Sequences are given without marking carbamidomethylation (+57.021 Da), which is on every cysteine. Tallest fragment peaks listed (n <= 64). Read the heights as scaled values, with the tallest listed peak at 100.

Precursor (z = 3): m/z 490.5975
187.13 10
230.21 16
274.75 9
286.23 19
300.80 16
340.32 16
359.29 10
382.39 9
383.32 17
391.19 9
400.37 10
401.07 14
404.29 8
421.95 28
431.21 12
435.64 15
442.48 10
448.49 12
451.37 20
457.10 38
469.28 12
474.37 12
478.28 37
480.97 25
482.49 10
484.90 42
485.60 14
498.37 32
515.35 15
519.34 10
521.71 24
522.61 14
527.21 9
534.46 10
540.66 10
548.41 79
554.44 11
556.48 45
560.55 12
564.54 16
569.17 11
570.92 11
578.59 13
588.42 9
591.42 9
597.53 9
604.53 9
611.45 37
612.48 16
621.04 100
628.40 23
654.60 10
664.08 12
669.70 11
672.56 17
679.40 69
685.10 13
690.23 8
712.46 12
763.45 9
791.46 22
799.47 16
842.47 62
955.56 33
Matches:
1) TKEGVLYMGSKTR, 99%
PTMs: none; Formula: C63H108N18O20S; Mass error: -0.1 ppm; Explained intensity: 52%; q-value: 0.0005; From protein: Alpha-synuclein (SNCA, A0A6J0U1H5)
Peak identities:
187.13 10 none
230.21 16 b2
274.75 9 y5 2+
286.23 19 none
300.80 16 none
340.32 16 y6 2+
359.29 10 b3
382.39 9 none
383.32 17 none
391.19 9 none
400.37 10 none
401.07 14 none
404.29 8 y3
421.95 28 y7 2+
431.21 12 none
435.64 15 none
442.48 10 none
448.49 12 none
451.37 20 none
457.10 38 y12 3+
469.28 12 none
474.37 12 none
478.28 37 y8 2+
480.97 25 none
482.49 10 none
484.90 42 prec-H2O 3+
485.60 14 none
498.37 32 none
515.35 15 b5
519.34 10 none
521.71 24 none
522.61 14 none
527.21 9 none
534.46 10 none
540.66 10 none
548.41 79 y5
554.44 11 none
556.48 45 y10 2+
560.55 12 none
564.54 16 none
569.17 11 none
570.92 11 none
578.59 13 none
588.42 9 none
591.42 9 none
597.53 9 none
604.53 9 none
611.45 37 none
612.48 16 none
621.04 100 y11 2+
628.40 23 b6
654.60 10 none
664.08 12 none
669.70 11 none
672.56 17 none
679.40 69 y6
685.10 13 y12 2+
690.23 8 none
712.46 12 none
763.45 9 none
791.46 22 b7
799.47 16 none
842.47 62 y7
955.56 33 y8

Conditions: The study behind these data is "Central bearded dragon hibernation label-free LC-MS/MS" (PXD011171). Material from Pogona vitticeps was analysed. The protein sample was treated with trypsin for digestion. Instrument: Orbitrap Fusion Lumos. MS2 resolution: low (0.5 m/z tolerance).